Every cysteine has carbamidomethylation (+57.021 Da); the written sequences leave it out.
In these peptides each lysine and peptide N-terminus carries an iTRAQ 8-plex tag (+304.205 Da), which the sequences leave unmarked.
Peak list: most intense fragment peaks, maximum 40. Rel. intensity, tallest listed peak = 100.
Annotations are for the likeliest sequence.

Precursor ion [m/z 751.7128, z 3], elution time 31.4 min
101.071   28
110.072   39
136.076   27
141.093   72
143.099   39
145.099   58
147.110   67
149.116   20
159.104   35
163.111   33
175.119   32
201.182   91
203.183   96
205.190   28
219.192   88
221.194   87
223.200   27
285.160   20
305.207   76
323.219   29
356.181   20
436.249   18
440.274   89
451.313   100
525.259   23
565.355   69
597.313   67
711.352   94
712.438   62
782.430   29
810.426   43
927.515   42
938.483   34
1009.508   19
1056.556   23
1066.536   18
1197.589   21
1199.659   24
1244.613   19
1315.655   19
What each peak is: 451.313: y1 | 565.355: y2 | 712.438: y3 | 927.515: y5 | 1056.556: y6 | 1244.613: y8 | 1315.655: y9 | 597.313: b2 | 711.352: b3 | 810.426: b4 | 938.483: b5 | 1009.508: b6 | 1066.536: b7 | 1197.589: b8 | 440.274: a1 | 782.430: a4 | 101.071: imm(Q) | 136.076: imm(Y)
Sequence: YENVQAGMESQFNK, firm, 99%
Modified residues: only the fixed ones; Formula: C84[13C]14H153N25[15N]2O31S; Calculated monoisotopic mass: 2252.1357 Da; Intensity explained: 44%; Bond coverage: 11 of 13; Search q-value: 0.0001; Precursor neutral mass: 2252.117 Da

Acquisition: The sample was obtained from Penaeus vannamei. Conditions of this sample: material: hepatopancreas; treatment: white spot syndrome virus infection; time: 12 h post infection. The proteins had been digested by trypsin. The experiment used Q Exactive HF as its mass spectrometer.